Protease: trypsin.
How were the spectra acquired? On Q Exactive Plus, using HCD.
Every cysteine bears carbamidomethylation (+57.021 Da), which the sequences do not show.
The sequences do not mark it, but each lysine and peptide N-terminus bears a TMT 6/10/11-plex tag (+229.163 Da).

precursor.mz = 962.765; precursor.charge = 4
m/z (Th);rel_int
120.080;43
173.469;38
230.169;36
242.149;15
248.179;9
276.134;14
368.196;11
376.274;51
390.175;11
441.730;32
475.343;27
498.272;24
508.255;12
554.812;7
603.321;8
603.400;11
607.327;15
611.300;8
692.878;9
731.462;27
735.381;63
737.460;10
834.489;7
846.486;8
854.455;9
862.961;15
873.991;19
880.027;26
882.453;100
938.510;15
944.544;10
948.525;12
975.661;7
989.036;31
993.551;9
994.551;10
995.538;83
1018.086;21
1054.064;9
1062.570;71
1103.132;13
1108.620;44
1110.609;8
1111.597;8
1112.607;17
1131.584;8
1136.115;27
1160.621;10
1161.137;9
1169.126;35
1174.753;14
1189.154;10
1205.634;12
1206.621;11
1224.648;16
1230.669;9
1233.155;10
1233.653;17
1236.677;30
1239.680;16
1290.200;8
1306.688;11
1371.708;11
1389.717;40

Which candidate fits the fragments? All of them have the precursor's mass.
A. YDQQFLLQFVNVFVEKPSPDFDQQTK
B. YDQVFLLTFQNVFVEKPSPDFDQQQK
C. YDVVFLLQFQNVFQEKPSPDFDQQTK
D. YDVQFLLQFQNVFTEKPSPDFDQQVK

D, peptide YDVQFLLQFQNVFTEKPSPDFDQQVK.

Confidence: 0.99
Peak annotations:
| m/z | ion |
|---|---|
| 120.080 | F immonium |
| 230.169 | cleaved tag |
| 242.149 | int(LQ) |
| 276.134 | int(QF) |
| 376.274 | y1 |
| 390.175 | int(FQN) |
| 475.343 | y2 |
| 508.255 | b2 |
| 603.321 | y8^2+ |
| 603.400 | y3 |
| 607.327 | b3 |
| 731.462 | y4 |
| 735.381 | b4 |
| 846.486 | y5 |
| 854.455 | a5 |
| 873.991 | y11^2+ |
| 882.453 | b5 |
| 938.510 | y12^2+ |
| 989.036 | y13^2+ |
| 993.551 | y6 |
| 994.551 | y6 isotope |
| 995.538 | b6 |
| 1054.064 | y14-17^2+ |
| 1062.570 | y14^2+ |
| 1108.620 | b7 |
| 1160.621 | y16-17^2+ |
| 1169.126 | y16^2+ |
| 1205.634 | y8 |
| 1224.648 | y17-17^2+ |
| 1233.155 | y17^2+ |
| 1233.653 | y17^2+ isotope |
| 1236.677 | b8 |
| 1306.688 | y18^2+ |
| 1371.708 | y10-18 |
| 1389.717 | y10 |